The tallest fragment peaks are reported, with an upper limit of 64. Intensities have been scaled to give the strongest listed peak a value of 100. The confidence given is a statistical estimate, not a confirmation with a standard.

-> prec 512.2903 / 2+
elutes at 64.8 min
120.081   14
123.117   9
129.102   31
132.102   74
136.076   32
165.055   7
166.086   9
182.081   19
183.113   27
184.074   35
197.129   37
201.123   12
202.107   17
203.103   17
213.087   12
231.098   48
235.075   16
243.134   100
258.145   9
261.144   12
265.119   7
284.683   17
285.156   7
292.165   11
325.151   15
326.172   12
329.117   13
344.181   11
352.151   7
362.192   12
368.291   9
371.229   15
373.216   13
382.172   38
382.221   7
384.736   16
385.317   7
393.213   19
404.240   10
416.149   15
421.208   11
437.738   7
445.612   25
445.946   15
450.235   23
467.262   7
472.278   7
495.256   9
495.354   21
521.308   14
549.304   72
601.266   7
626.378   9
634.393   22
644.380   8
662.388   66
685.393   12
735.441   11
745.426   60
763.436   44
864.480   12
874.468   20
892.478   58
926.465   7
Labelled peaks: y1 +L = 132.102, y2 +E = 261.144, y3 +T = 362.192, b2 +KY = 292.165, b3 +T = 393.213, b4 +G = 450.235, b5 +V = 549.304, b6 +L = 662.388, b7 +T = 763.436, b7²⁺ = 382.221, b8 +E = 892.478, y2-H2O = 243.134, y3-H2O = 344.181, b6-H2O = 644.380, b7-H2O = 745.426, b7-H2O²⁺ = 373.216, b8-H2O = 874.468, b8-H2O²⁺ = 437.738, a5 = 521.308, a6 = 634.393, a7 = 735.441, a8 = 864.480, internal TE-CO = 203.103, internal TE-H2O = 213.087, internal TE = 231.098, internal TGV = 258.145, internal YT = 265.119, internal TGVL = 371.229, internal YTGV = 421.208, imm Y = 136.076
ID: KYTGVLTEL 0.99
Mods: none | Molecular formula: C47H78N10O15 | Monoisotopic mass: 1022.5648 Da | Intensity explained: 62% | Cleavages seen: 7 of 8 | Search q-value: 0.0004 | Protein's organism: Homo sapiens | Observed mass: 1022.566 Da

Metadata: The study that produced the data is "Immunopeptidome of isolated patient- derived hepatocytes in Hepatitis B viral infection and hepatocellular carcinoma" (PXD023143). organism=Homo sapiens. The sample: extract: HLA-I bound peptides (immunoprecipitation). The samples were not digested with a protease. Instrument: Orbitrap Fusion Lumos (fragmentation by HCD).